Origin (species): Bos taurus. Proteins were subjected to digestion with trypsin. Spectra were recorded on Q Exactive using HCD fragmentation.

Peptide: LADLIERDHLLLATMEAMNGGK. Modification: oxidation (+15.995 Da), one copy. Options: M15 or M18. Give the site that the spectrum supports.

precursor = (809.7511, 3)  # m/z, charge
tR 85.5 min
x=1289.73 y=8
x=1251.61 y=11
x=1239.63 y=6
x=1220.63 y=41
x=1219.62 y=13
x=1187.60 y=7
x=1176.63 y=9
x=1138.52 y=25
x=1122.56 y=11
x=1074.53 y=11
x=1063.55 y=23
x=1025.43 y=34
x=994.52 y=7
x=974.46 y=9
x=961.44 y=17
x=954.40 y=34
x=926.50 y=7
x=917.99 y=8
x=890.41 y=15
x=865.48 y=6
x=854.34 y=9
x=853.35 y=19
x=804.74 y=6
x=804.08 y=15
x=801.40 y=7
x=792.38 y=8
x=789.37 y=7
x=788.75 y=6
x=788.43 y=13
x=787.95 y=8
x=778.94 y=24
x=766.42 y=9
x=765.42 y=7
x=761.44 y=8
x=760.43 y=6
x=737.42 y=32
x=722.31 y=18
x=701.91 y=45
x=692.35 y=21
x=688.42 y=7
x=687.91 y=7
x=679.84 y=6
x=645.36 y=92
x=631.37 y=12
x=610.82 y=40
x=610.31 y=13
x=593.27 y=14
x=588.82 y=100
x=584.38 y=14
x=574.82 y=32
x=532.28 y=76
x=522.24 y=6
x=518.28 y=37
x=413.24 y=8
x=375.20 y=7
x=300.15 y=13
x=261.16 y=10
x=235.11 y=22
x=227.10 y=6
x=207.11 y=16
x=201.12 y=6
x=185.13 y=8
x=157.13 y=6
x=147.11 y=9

M18 is the modified position, so the peptide reads LADLIERDHLLLATMEAM(ox)NGGK. M18 fits y6 at 593.27, y7 at 722.31 and b16²⁺ at 917.99; the alternative, M15, fails to.

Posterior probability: 99%
Identified fragments:
mz,ion
147.11,y1
261.16,y3
375.20,y4
522.24,y5
593.27,y6
722.31,y7
853.35,y8
954.40,y9
1025.43,y10
1138.52,y11
1251.61,y12
185.13,b2
300.15,b3
413.24,b4
1063.55,b9
532.28,b9²⁺
1176.63,b10
588.82,b10²⁺
1289.73,b11
645.36,b11²⁺
701.91,b12²⁺
737.42,b13²⁺
787.95,b14²⁺
917.99,b16²⁺
890.41,y9-CH4SO
961.44,y10-CH4SO
1074.53,y11-CH4SO
1187.60,y12-CH4SO
778.94,b14-H2O²⁺
157.13,a2